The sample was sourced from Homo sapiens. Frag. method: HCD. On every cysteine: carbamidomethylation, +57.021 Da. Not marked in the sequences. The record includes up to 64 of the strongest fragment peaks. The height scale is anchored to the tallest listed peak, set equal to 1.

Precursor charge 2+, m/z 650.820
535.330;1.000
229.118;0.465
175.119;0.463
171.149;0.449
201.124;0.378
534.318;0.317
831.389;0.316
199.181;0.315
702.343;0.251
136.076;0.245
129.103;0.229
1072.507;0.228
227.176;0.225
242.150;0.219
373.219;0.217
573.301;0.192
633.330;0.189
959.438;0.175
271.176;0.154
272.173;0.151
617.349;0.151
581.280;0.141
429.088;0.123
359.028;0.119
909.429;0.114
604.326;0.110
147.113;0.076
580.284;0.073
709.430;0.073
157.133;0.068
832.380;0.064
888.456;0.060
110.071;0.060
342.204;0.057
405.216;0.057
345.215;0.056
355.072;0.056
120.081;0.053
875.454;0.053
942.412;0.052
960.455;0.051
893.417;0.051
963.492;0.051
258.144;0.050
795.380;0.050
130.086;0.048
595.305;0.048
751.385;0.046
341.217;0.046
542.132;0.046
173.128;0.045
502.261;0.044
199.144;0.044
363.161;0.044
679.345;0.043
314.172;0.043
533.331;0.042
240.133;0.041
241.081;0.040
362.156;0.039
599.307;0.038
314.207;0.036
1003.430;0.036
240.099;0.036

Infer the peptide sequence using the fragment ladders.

The neutral mass of the precursor (m/z 650.820, 2+) is 1299.625 Da.

y series, read from the C-terminus, starting from water plus a proton (19.018):
y1 175.119: +156.101 = R
y2 272.173: +97.054 = P
y3 373.219: +101.046 = T
y4 502.261: +129.042 = E
y5 573.301: +71.040 = A
y6 702.343: +129.042 = E
y7 831.389: +129.046 = E
y8 959.438: +128.049 = Q
From the end of the y ladder to the whole peptide (MH+): 341.19 = a gap, left open

b ions read from the N-terminal end; the starting point is a proton (1.007):
b2 229.118: +228.111 = a mass that would fit D + L/I, or E + V, or M + P
b3 342.204: +113.086 = L/I
b5 599.307: +257.103 = a mass that would fit A + W, or C(+57.02) + P, or E + Q

Reading, N- to C-terminus: {228.111}LQEEAETPR (unresolved stretches are given as masses). Each L may be isoleucine.

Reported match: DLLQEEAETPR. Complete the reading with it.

- DL: calculated 228.111, observed 228.111
Peptide mass: 1299.631 Da (calculated).

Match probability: 99%
Marked peaks:
| m/z | ion |
|---|---|
| 175.119 | y1 |
| 201.124 | a2 |
| 229.118 | b2 |
| 272.173 | y2 |
| 314.207 | a3 |
| 342.204 | b3 |
| 373.219 | y3 |
| 502.261 | y4 |
| 573.301 | y5 |
| 599.307 | b5 |
| 702.343 | y6 |
| 831.389 | y7 |
| 942.412 | y8-NH3 |
| 959.438 | y8 |